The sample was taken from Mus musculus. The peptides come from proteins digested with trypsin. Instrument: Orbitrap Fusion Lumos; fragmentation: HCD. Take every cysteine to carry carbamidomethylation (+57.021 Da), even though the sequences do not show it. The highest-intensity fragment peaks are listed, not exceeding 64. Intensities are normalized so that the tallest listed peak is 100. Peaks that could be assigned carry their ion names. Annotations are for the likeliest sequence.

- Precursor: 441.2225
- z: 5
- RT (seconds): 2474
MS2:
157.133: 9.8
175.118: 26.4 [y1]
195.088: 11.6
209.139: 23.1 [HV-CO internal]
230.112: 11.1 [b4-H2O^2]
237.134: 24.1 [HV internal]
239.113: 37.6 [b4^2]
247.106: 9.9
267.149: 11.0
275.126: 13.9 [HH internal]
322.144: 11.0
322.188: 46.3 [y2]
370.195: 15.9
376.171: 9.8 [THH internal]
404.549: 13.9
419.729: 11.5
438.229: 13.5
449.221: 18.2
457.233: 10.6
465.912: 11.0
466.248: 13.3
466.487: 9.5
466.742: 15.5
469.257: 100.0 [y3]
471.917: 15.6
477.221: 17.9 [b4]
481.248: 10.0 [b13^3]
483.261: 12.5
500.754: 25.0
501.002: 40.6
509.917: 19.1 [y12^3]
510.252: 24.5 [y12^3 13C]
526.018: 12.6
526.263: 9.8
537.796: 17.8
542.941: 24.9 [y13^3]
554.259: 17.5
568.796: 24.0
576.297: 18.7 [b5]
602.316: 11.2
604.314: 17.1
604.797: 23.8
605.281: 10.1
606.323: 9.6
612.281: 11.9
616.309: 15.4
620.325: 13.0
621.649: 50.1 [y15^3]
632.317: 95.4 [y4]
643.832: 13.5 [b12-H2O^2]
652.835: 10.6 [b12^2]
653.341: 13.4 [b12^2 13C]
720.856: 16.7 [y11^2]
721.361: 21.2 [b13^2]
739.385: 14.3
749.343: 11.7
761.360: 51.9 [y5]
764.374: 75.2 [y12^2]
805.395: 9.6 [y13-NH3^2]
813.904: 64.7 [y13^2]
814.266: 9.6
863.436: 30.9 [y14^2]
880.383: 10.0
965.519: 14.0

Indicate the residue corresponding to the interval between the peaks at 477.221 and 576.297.
The difference is 99.076, which corresponds to valine (V), residue mass 99.068.

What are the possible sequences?
TTHHVVSGLRESHEYFFR (almost certain)

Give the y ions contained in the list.
y1, y2, y3, y4, y5, y11, y12, y13, y14 and y15.

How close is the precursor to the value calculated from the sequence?
The calculated value is m/z 441.2226, and the resulting error is -0.2 ppm.